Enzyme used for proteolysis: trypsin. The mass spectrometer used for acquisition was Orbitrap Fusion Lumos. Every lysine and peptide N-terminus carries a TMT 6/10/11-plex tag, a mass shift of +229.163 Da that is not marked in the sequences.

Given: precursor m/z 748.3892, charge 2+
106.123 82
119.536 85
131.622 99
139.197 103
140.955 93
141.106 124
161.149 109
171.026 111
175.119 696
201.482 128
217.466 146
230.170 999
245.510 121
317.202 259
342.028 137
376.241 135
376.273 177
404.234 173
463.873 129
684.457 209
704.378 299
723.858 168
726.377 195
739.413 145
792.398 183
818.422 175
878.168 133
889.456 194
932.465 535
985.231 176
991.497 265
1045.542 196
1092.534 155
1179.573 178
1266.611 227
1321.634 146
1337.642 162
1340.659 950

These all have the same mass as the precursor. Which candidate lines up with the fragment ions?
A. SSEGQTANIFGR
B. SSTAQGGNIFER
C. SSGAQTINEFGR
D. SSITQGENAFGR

B
How many b and y ions match? 6 for A, 12 for B, 6 for C and 6 for D.

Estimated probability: 0.99
Peak identities:
175.119	y1+
230.170	whole tag
317.202	b1+
376.241	a2+
404.234	b2+
704.378	b5+
792.398	y7+
818.422	b7+
932.465	b8+
991.497	y9+
1045.542	b9+
1092.534	y10+
1179.573	y11+
1321.634	b11+